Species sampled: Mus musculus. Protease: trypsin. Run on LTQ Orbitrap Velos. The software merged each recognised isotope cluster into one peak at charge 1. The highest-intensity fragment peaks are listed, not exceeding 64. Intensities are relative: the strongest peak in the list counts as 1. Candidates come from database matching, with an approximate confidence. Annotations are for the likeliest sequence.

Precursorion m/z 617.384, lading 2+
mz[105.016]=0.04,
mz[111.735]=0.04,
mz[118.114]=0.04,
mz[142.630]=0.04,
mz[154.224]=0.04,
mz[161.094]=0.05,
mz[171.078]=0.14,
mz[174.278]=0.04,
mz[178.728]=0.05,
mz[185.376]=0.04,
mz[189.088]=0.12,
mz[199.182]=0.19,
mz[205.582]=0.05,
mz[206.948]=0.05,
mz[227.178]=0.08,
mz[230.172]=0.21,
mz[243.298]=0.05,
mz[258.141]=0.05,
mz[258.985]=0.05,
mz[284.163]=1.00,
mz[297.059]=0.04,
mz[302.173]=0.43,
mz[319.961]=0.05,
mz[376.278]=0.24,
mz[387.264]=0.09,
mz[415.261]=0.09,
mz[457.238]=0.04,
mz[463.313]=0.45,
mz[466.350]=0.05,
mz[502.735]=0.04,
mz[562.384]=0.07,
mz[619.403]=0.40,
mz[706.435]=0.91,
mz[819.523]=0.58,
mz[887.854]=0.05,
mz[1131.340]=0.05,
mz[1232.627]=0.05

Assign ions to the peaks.
376.278	y1
463.313	y2
562.384	y3
619.403	y4
706.435	y5
819.523	y6
189.088	b2
302.173	b3
415.261	b4
171.078	b2-H2O
284.163	b3-H2O
161.094	a2
387.264	a4
199.182	internal LI-CO
227.178	internal LI
230.172	whole tag

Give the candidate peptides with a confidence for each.
STLIISGVSK[+229.1629]
How sure: 0.99

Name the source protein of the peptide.
Phospholipid transfer protein C2CD2L (C2cd2l, Q80X80), residues 532 to 541; the same sequence is also encoded elsewhere (other genes: 1).

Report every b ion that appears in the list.
b2, b3 and b4.

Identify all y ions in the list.
y1, y2, y3, y4, y5 and y6.

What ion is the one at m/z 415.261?
The peak at m/z 415.261 belongs to b4, i.e. the first 4 residues (STLI), charge 1+.